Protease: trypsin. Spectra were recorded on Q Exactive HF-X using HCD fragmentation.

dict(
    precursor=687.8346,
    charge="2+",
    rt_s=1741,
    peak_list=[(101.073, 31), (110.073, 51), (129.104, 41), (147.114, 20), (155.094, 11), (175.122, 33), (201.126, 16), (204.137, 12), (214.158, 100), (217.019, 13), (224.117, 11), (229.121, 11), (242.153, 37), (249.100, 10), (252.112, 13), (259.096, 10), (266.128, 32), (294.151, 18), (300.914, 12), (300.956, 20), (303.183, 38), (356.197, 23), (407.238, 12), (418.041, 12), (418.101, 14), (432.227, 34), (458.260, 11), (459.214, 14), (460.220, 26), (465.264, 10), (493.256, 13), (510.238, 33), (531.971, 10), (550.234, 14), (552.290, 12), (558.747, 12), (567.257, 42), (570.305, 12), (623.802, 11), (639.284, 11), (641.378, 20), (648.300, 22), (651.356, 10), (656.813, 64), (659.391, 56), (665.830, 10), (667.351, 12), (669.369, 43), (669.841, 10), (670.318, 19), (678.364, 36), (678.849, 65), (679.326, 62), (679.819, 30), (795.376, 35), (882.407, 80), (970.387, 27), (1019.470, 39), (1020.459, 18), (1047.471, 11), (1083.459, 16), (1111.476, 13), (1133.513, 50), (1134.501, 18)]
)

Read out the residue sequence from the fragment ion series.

The uncharged mass of the precursor at m/z 687.8346 (2+) is 1373.655 Da.

Take water plus a proton (19.018) as the start and read the y series from the C-terminus:
y1 175.122: +156.104 = R
y2 303.183: +128.061 = Q
y3 432.227: +129.044 = E
y5 648.300: +216.073 = possibly D + T, or E + S
y6 795.376: +147.076 = F
y7 882.407: +87.031 = S
y8 1019.470: +137.063 = H
y9 1133.513: +114.043 = N
Last y ion to whole peptide (MH+): 241.15 = possibly L/I + Q

b ladder, read from the N-terminal end, beginning with a proton (1.007):
b2 242.153: +241.146 = possibly L/I + Q
b3 356.197: +114.044 = N
b4 493.256: +137.059 = H

From these steps alone: <241.146>NHSF<216.073>EQR.

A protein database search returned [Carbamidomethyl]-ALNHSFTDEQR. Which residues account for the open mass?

Gap 241.146 -> [Carbamidomethyl]-AL (241.143)
Gap 216.073 -> TD (216.075)
Calculated mass 1373.632 Da; observed 1373.655 Da.

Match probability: 90%
Fragment matches: 101.073 is a1; 110.073 is imm. H; 175.122 is y1; 214.158 is a2; 224.117 is int. NH-CO; 242.153 is b2; 252.112 is int. NH; 303.183 is y2; 356.197 is b3; 432.227 is y3; 465.264 is a4; 493.256 is b4; 510.238 is y8^2; 558.747 is y9-NH3^2; 567.257 is y9^2; 623.802 is y10^2; 648.300 is y5; 679.326 is precursor-NH3^2; 795.376 is y6; 882.407 is y7; 1019.470 is y8; 1133.513 is y9